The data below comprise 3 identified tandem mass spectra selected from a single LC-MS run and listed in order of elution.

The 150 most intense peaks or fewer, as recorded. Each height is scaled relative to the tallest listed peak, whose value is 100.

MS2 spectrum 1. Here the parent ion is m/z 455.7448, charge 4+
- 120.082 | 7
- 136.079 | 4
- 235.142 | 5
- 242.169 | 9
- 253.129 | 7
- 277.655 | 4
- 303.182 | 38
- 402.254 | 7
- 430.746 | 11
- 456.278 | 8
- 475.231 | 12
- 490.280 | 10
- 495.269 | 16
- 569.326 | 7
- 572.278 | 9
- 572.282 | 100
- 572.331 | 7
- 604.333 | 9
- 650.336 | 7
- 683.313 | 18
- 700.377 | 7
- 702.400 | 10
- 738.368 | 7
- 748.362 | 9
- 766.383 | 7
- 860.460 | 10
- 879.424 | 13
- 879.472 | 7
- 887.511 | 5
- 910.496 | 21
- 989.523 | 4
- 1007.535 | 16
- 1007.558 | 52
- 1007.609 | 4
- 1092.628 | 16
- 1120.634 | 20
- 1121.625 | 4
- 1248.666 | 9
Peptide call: KLPHPEGTFLQPGDQR 90%
Modifications: none; Chemical formula: C81H126N24O24; Monoisotopic mass: 1818.9377 Da; Share of listed intensity explained: 43%; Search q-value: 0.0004; Precursor neutral mass: 1818.950 Da
Marked peaks: F immonium (120.082) | y2 (303.182) | b8++ (430.746) | y4 (475.231) | b9-H2O++ (495.269) | y5 (572.278) | y6-NH3 (683.313) | b6 (702.400) | b8 (860.460) | prec++ (910.496) | b9-H2O (989.523) | b9 (1007.535) | a10 (1092.628) | b10 (1120.634) | b10 iso1 (1121.625) | b11 (1248.666)

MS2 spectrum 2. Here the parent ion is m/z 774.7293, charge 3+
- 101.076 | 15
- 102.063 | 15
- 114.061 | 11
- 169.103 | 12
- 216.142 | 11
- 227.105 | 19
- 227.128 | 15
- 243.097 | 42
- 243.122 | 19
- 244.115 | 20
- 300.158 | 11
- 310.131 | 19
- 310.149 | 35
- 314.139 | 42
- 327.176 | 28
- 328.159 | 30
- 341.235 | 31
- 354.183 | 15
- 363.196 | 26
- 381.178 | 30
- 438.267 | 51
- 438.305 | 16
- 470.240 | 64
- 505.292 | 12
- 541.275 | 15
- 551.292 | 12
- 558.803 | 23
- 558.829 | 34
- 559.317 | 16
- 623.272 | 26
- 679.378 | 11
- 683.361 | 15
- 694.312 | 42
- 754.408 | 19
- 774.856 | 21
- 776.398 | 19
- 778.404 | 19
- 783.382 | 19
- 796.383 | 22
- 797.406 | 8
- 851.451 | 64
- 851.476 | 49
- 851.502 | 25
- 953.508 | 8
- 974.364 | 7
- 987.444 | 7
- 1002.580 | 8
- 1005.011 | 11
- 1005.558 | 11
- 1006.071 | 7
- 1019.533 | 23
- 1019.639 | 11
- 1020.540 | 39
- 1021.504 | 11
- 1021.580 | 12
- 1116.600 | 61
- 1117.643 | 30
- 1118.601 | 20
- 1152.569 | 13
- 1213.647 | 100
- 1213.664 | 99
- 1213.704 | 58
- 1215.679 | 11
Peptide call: [Acetyl]-AEAPETAAPTQPPPAPAASSPPPK 90%
Modifications: acetylation on the N-terminus; Chemical formula: C103H160N26O35; Monoisotopic mass: 2321.1539 Da; Share of listed intensity explained: 35%; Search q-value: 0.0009; Precursor neutral mass: 2321.166 Da
Marked peaks: b2 (243.097) | b3 (314.139) | internal PPPA (363.196) | y4 (438.267) | y12++ (558.803) | b6-H2O (623.272) | y7 (683.361) | b7-H2O (694.312) | y8 (754.408) | y17-NH3++ (797.406) | y9 (851.451) | y21++ (1005.011) | y11 (1019.533) | y12 (1116.600) | y13 (1213.664)

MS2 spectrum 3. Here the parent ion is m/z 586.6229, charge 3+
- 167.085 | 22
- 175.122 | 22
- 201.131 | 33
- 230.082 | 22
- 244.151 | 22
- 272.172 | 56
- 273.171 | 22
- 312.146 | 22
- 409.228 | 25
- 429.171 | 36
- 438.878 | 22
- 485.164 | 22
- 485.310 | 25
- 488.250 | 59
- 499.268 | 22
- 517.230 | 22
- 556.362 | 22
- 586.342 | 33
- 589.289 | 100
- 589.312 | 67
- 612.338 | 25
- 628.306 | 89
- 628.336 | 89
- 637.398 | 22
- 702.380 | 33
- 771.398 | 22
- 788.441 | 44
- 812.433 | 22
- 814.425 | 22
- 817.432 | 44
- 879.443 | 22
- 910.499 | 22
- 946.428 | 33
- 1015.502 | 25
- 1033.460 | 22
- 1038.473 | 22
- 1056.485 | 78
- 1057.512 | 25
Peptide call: RLWGDPSEDLTSEPR 99%
Modifications: none; Chemical formula: C75H116N22O27; Monoisotopic mass: 1756.8380 Da; Share of listed intensity explained: 48%; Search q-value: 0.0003; Precursor neutral mass: 1756.847 Da
Marked peaks: y1 (175.122) | y2 (272.172) | y2 iso1 (273.171) | y4 (488.250) | y9++ (517.230) | y5 (589.289) | b5 (628.306) | y6 (702.380) | b7 (812.433) | y7 (817.432) | y8 (946.428) | y9-H2O (1015.502) | y9 (1033.460) | b9-H2O (1038.473) | b9 (1056.485)

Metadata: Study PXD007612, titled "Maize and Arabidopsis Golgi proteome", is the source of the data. Organisms in this study: Arabidopsis thaliana and Zea mays. The protease here was trypsin. Data acquired on TripleTOF 5600.